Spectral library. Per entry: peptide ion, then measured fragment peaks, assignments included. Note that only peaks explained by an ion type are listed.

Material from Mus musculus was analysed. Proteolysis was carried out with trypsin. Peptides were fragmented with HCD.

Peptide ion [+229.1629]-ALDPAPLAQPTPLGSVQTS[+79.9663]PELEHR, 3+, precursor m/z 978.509
697.410 [100.0] b5
529.320 [87.2] b3
183.150 [34.9] internal-PL-CO
211.145 [28.7] internal-PL
780.402 [24.8] y6
312.179 [21.6] y2
230.171 [17.4] tag ion
669.415 [16.0] a5
175.120 [14.5] y1
907.546 [13.8] b7
282.182 [13.8] internal-APL
1106.645 [12.5] b9
101.072 [12.2] imm(Q)
301.208 [11.7] b1
410.241 [11.5] internal-PLAQ
626.373 [11.3] b4
414.293 [11.0] b2
171.113 [10.7] internal-LG
199.108 [9.2] internal-PT
554.306 [8.3] y4
110.072 [7.9] imm(H)
1531.793 [7.9] y14-H3PO4
268.166 [7.4] internal-PLG
879.552 [7.1] a7
181.098 [6.8] internal-PT-H2O
226.119 [6.4] internal-QP
441.221 [6.3] y3
1730.896 [6.2] y16-H3PO4+i
1322.654 [6.0] y12-H3PO4+i
950.472 [5.4] y8-H3PO4
849.423 [5.0] y7-H3PO4
273.213 [4.8] a1
355.198 [4.8] internal-PLGS
1729.900 [4.7] y16-H3PO4
1321.656 [4.4] y12-H3PO4
200.104 [3.8] internal-AQ
102.056 [3.2] imm(E)
169.098 [3.1] internal-PA
386.297 [3.1] a2
1061.518 [3.0] y19-H2O^2
582.327 [2.9] internal-PLGSVQ
Confidence in the match: 98%

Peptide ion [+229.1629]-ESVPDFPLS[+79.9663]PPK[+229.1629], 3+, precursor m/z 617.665
473.330 [100.0] y2
757.394 [88.0] b5
120.081 [85.2] imm(F)
545.315 [60.8] b3
446.246 [42.5] b2
376.276 [39.1] y1
320.206 [30.1] y4-H3PO4^2
230.171 [29.8] tag ion
570.383 [27.6] y3
517.320 [25.2] a3
285.695 [23.3] y3^2
213.087 [19.1] internal-PD
359.213 [16.6] b1
639.404 [16.0] y4-H3PO4
905.466 [14.8] b6+i
904.462 [13.8] b6
183.150 [13.4] internal-PL-CO
237.168 [9.7] y2^2
211.145 [8.9] internal-PL
752.489 [8.8] y5-H3PO4
877.471 [8.2] a6+i
876.468 [8.1] a6
418.251 [6.9] a2
527.304 [6.7] b3-H2O
378.143 [6.3] internal-PLS[+79.9663]
331.218 [5.7] a1
376.748 [4.3] y5-H3PO4^2
428.235 [4.0] b2-H2O
185.092 [3.4] internal-PD-CO
849.540 [3.4] y6-H3PO4
552.373 [2.5] y3-H2O
425.274 [2.1] y6-H3PO4^2
360.156 [1.9] internal-PDF
Confidence in the match: 99%

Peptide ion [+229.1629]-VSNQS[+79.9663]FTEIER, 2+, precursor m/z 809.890
760.900 [100.0] precursor-H3PO4^2
230.171 [79.2] tag ion
175.120 [53.8] y1
1192.559 [26.5] y10-H3PO4
329.240 [25.6] b1
301.245 [25.3] a1
417.247 [16.1] y3
1104.559 [15.7] b8-H3PO4
727.395 [14.4] b5-H3PO4
863.425 [10.9] y7-H3PO4
794.406 [10.7] y6
158.093 [9.7] y1-NH3
112.088 [9.1] imm(R-NH3)
530.314 [9.0] b3
416.271 [8.7] b2
287.135 [8.3] y2-NH3
1105.524 [8.3] y9-H3PO4
215.140 [5.0] internal-EI-CO
102.056 [4.8] imm(E)
874.464 [4.8] b6-H3PO4
304.162 [4.6] y2
658.373 [4.0] b4
975.512 [3.9] b7-H3PO4
243.135 [3.5] internal-EI
647.337 [3.3] y5
630.381 [3.2] a4
400.220 [2.6] y3-NH3
Confidence in the match: 99%

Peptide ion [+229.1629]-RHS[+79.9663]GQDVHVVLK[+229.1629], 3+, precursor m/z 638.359
110.072 [100.0] imm(H)
588.429 [63.9] y3
230.171 [60.1] tag ion
446.734 [58.9] b6-H3PO4^2
605.694 [52.7] precursor-H3PO4^3
376.277 [51.2] y1
687.498 [43.6] y4
489.361 [42.8] y2
564.798 [41.6] b8-H3PO4^2
892.460 [27.8] b6-H3PO4
209.140 [24.4] internal-VH-CO
237.135 [24.2] internal-VH
496.269 [17.2] b7-H3PO4^2
495.724 [16.9] b6^2
336.203 [9.1] internal-VHV
824.554 [8.4] y5
614.331 [8.4] b9-H3PO4^2
344.250 [4.7] y4^2
386.271 [4.4] b1
592.349 [4.4] b3-H3PO4
545.257 [4.4] b7^2
112.088 [4.1] imm(R-NH3)
Confidence in the match: 99%

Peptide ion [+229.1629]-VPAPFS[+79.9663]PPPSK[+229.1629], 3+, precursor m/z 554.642
497.330 [100.0] b3
560.362 [50.0] y3
657.415 [41.8] y4
329.239 [27.4] b1
329.211 [19.6] y4^2
230.171 [18.9] tag ion
469.336 [14.8] a3
463.309 [12.4] y2
376.277 [10.3] y1
426.293 [8.5] b2
301.244 [7.8] a1
280.684 [6.7] y3^2
810.473 [5.8] b6-H3PO4
377.737 [3.2] y5^2
245.129 [1.8] internal-PF
217.134 [1.4] internal-PF-CO
195.113 [1.2] internal-PP
120.081 [1.0] imm(F)
Confidence in the match: 99%

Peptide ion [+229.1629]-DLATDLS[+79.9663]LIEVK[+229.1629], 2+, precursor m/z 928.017
230.171 [100.0] tag ion
879.029 [60.0] precursor-H3PO4^2
376.277 [46.5] y1
745.395 [42.8] b5
345.198 [40.1] b1
458.281 [26.9] b2
475.345 [24.9] y2
529.320 [24.5] b3
604.388 [21.2] y3
899.576 [10.9] y6-H3PO4
1040.580 [10.5] b8-H3PO4
717.473 [9.4] y4
102.056 [9.3] imm(E)
630.368 [5.6] b4
430.287 [5.6] a2
1153.674 [5.1] b9-H3PO4
830.553 [5.1] y5
1282.714 [4.9] b10-H3PO4
1012.669 [3.3] y7-H3PO4
Confidence in the match: 99%